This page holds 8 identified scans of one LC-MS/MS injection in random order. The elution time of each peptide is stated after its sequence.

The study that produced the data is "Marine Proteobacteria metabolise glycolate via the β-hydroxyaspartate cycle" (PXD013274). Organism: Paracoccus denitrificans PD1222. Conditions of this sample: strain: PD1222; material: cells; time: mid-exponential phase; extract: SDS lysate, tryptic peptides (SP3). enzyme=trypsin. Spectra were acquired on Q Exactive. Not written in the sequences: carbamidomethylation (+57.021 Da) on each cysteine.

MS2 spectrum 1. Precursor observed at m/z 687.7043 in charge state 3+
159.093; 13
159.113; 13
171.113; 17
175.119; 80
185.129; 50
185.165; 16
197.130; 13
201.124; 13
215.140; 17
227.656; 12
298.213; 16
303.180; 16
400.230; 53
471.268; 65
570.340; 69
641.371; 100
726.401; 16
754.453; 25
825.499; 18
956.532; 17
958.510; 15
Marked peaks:
* 171.11 = internal-AV
* 175.12 = y1
* 185.13 = b2
* 298.21 = b3
* 303.18 = y2
* 400.23 = y3
* 471.27 = y4
* 570.34 = y5
* 641.37 = y6
* 754.45 = y7
* 825.50 = y8
* 956.53 = y9
First choice: LALVGFSQGTMMALAVAPQR (99%)
Elution time: 117.9 minutes

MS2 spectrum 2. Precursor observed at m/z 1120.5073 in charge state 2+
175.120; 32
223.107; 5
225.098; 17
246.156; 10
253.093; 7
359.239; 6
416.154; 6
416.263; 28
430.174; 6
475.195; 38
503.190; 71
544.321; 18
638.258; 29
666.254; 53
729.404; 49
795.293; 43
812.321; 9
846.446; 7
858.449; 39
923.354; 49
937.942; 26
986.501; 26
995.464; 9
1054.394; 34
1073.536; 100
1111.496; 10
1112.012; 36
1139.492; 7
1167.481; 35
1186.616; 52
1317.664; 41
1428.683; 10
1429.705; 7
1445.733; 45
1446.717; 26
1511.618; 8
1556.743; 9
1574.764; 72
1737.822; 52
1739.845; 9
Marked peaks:
* 175.12 = y1
* 223.11 = a2
* 225.10 = internal-DH-CO
* 246.16 = y2
* 253.09 = internal-DH
* 359.24 = y3
* 416.15 = internal-YDH
* 416.26 = y4
* 430.17 = internal-HYE
* 475.20 = a4
* 503.19 = b4
* 544.32 = y5
* 638.26 = a5
* 666.25 = b5
* 729.40 = y7
* 795.29 = b6
* 858.45 = y8
* 923.35 = b7
* 937.94 = y16^2+
* 986.50 = y9
* 995.46 = y17^2+
* 1054.39 = b8
* 1073.54 = y10
* 1111.50 = p-H2O^2+
* 1112.01 = p-NH3^2+
* 1139.49 = a9
* 1167.48 = b9
* 1186.62 = y11
* 1317.66 = y12
* 1428.68 = y13-NH3
* 1445.73 = y13
* 1511.62 = b12
* 1556.74 = y14-H2O
* 1574.76 = y14
* 1737.82 = y15
First choice: SYDHYEQMLSQEGQQGLAR (99%)
Elution time: 56.9 minutes

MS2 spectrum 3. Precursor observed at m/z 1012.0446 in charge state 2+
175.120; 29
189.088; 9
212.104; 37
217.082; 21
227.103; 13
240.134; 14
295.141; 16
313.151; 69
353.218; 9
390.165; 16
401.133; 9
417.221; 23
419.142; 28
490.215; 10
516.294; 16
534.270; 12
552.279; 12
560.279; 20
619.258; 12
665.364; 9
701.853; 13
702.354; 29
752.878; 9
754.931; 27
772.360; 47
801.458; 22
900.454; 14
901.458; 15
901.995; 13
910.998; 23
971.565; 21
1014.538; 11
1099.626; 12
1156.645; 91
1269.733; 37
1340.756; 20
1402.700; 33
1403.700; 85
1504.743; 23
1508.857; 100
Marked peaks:
* 175.12 = y1
* 212.10 = internal-PN
* 240.13 = internal-PAA
* 295.14 = internal-PNT-H2O
* 313.15 = internal-PNT
* 353.22 = internal-PAAI
* 417.22 = y4
* 516.29 = y5
* 552.28 = internal-PNTPAA
* 754.93 = y16^2+
* 801.46 = y8
* 902.00 = y19-H2O^2+
* 911.00 = y19^2+
* 971.57 = y10
* 1099.63 = y11
* 1156.65 = y12
* 1269.73 = y13
* 1340.76 = y14
* 1508.86 = y16
First choice: AMPNTPAAIGQGITAIVGNAR (99%)
Elution time: 103.4 minutes

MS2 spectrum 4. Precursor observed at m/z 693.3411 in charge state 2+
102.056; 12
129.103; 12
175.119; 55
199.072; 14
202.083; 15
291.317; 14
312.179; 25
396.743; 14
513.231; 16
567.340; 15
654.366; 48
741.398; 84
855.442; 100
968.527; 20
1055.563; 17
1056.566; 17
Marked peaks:
* 102.06 = immonium E
* 175.12 = y1
* 202.08 = b3
* 312.18 = y2
* 513.23 = b6-H2O
* 567.34 = y5
* 654.37 = y6
* 741.40 = y7
* 855.44 = y8
* 968.53 = y9
* 1055.56 = y10
* 1056.57 = y10 13C
First choice: GGSESLNSSAAIHR (99%)
Elution time: 17.8 minutes

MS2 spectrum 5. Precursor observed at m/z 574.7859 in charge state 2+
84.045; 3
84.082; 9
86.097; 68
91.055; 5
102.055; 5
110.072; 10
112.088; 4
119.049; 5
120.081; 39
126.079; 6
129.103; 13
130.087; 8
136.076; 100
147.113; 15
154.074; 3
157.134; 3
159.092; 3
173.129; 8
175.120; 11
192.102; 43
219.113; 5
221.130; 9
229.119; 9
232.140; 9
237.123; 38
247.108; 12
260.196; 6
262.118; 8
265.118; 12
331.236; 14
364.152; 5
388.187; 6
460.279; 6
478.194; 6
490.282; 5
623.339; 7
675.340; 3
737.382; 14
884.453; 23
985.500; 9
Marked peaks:
* 84.05 = immonium E-H2O
* 84.08 = immonium K-NH3
* 86.10 = immonium L/I
* 102.06 = immonium E
* 120.08 = immonium F
* 129.10 = y1-H2O
* 130.09 = y1-NH3
* 136.08 = immonium Y
* 147.11 = y1
* 237.12 = a2
* 247.11 = b2-H2O
* 260.20 = y2
* 262.12 = internal-FN
* 265.12 = b2
* 331.24 = y3
* 364.15 = internal-YEA
* 460.28 = y4
* 478.19 = internal-NYEA
* 623.34 = y5
* 737.38 = y6
* 884.45 = y7
* 985.50 = y8
First choice: YTFNYEALK (99%)
Elution time: 61.4 minutes

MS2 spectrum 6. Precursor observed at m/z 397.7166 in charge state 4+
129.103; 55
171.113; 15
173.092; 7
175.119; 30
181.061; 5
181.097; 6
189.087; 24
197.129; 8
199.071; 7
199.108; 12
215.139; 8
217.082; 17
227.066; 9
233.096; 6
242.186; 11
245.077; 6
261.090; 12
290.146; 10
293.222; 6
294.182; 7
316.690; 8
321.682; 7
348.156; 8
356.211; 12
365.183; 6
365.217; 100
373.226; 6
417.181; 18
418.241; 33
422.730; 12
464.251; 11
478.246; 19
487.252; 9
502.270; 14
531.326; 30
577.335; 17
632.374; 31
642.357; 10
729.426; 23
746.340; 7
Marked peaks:
* 171.11 = internal-PT-CO
* 175.12 = y1
* 181.10 = internal-PT-H2O
* 197.13 = internal-TI-H2O
* 199.11 = internal-PT
* 215.14 = internal-TI
* 217.08 = internal-ED-CO
* 227.07 = internal-ED-H2O
* 233.10 = internal-ME-CO
* 242.19 = b2
* 245.08 = internal-ED
* 261.09 = internal-ME
* 290.15 = y2
* 316.69 = y5^2+
* 356.21 = y6-H2O^2+
* 365.22 = y6^2+
* 373.23 = b3
* 418.24 = y3
* 422.73 = y7^2+
* 478.25 = y8-H2O^2+
* 487.25 = y8^2+
* 502.27 = b4
* 531.33 = y4
* 632.37 = y5
* 729.43 = y6
First choice: LKMEIEDPTIKDR (99%)
Elution time: 42.1 minutes

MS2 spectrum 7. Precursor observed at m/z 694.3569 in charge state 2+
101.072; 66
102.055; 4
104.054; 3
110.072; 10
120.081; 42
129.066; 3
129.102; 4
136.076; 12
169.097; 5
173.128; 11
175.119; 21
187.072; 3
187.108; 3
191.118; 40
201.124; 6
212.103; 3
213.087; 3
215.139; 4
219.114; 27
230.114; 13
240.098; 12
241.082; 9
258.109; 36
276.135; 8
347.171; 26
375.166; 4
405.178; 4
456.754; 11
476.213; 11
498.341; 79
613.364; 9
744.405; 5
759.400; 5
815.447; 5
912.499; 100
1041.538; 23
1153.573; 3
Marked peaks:
* 101.07 = immonium Q
* 102.06 = immonium E
* 104.05 = immonium M
* 120.08 = immonium F
* 169.10 = internal-PA
* 175.12 = y1
* 191.12 = a2
* 213.09 = internal-DP
* 219.11 = b2
* 230.11 = internal-QE-CO
* 240.10 = internal-QE-H2O
* 258.11 = internal-QE
* 276.14 = internal-FQ
* 347.17 = b3
* 405.18 = internal-FQE
* 456.75 = y8^2+
* 476.21 = b4
* 498.34 = y4
* 613.36 = y5
* 744.41 = y6
* 815.45 = y7
* 912.50 = y8
* 1041.54 = y9
First choice: AFQEPAMDPILR (99%)
Elution time: 73.9 minutes

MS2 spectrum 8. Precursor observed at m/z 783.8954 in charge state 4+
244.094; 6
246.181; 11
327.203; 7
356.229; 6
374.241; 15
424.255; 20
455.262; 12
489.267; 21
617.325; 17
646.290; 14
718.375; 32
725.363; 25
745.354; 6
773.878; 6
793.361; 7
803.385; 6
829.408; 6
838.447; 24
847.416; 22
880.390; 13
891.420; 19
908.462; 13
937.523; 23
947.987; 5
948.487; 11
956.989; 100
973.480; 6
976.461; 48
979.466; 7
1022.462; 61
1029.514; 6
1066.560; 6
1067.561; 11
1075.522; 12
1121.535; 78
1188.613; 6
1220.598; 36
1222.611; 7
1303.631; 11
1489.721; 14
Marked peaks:
* 244.09 = internal-QD
* 246.18 = y2
* 327.20 = internal-PTK
* 356.23 = y3-H2O
* 374.24 = y3
* 424.26 = internal-PPTK
* 489.27 = y4
* 617.33 = y5
* 718.38 = y6
* 725.36 = internal-PPTKWD
* 829.41 = y7-H2O
* 847.42 = y7
* 891.42 = b9
* 908.46 = y15^2+
* 947.99 = y16-H2O^2+
* 948.49 = y16-H2O^2+ 13C
* 956.99 = y16^2+
* 976.46 = y8
* 1022.46 = b10
* 1029.51 = b19^2+
* 1075.52 = y9
* 1121.54 = b11
* 1188.61 = y10
* 1220.60 = b12
* 1303.63 = y11
* 1489.72 = y12
First choice: AGISFGKDDMVVPPTKWDLVEETQDQVK (99%)
Elution time: 92.6 minutes